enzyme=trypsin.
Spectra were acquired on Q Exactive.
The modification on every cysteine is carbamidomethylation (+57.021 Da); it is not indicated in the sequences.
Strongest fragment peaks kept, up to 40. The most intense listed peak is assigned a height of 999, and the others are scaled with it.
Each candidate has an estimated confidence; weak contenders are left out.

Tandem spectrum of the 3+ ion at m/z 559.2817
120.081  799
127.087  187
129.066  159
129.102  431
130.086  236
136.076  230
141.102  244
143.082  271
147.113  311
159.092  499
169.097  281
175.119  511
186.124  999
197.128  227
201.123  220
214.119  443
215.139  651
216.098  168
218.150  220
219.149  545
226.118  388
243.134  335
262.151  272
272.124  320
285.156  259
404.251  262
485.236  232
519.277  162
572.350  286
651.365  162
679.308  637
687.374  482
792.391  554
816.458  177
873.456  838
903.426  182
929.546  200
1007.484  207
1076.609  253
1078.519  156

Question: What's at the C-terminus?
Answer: Lysine, written K.

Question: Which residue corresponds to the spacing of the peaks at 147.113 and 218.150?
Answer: The gap is 71.037, which matches alanine (A), residue mass 71.037.

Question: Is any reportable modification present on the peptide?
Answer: Modifications to report: none.

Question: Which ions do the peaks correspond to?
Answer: 129.102 -> y1-H2O+ | 130.086 -> y1-NH3+ | 147.113 -> y1+ | 186.124 -> a2+ | 201.123 -> y2-NH3+ | 214.119 -> b2+ | 218.150 -> y2+ | 272.124 -> internal AAE | 285.156 -> b3+ | 404.251 -> y4+ | 485.236 -> b5+ | 519.277 -> y5+ | 679.308 -> y6+ | 792.391 -> y7+ | 903.426 -> y8-NH3+ | 1007.484 -> y9+ | 1078.519 -> y10+

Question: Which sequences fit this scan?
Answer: NVAAEIASQLCDSVAK
P(correct): 99%

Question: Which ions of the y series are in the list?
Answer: y1, y2, y4, y5, y6, y7, y9 and y10.